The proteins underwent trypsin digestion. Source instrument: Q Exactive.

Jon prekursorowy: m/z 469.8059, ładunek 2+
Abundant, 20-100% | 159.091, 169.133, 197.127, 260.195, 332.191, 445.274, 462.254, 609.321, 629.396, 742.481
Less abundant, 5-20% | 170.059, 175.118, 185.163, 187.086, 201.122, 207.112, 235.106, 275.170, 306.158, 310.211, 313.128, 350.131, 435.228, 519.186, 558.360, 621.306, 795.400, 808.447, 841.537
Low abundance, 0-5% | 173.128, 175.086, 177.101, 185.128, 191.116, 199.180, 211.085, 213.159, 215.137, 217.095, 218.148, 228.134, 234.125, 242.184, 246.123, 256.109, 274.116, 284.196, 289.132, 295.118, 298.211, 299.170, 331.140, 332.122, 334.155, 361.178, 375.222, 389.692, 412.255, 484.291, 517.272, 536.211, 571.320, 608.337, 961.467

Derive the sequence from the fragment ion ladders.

From precursor m/z 469.8059 and charge 2+, the neutral mass comes to 937.597 Da.

y ions: C-terminus first, starting mass water plus a proton (19.018):
y2 218.148: +199.130 = a gap, perhaps A + K
y3 275.170: +57.022 = G
y4 332.191: +57.021 = G
y5 445.274: +113.083 = L/I
y6 558.360: +113.086 = L/I
y7 629.396: +71.036 = A
y8 742.481: +113.085 = L/I
y9 841.537: +99.056 = V
MH+ minus the last y ion: 97.07 = P

b ions: N-terminus first, starting mass one proton (1.007):
b2 197.127: +196.120 = a gap, perhaps P + V
b3 310.211: +113.084 = L/I

What the steps support is PVLALLGG<gap 199.130>; they leave the rest open. I and L are not distinguished.

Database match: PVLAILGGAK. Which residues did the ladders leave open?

199.130: AK, 199.132 by calculation
The peptide's calculated mass is 937.596 Da.

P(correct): 99%
Labelled peaks:
  218.148 y2
  275.170 y3
  332.191 y4
  445.274 y5
  558.360 y6
  629.396 y7
  742.481 y8
  841.537 y9
  197.127 b2
  310.211 b3
  201.122 y2-NH3
  169.133 a2
  228.134 LGG internal
  284.196 VLA internal
  298.211 LAI internal
  299.170 LGGA internal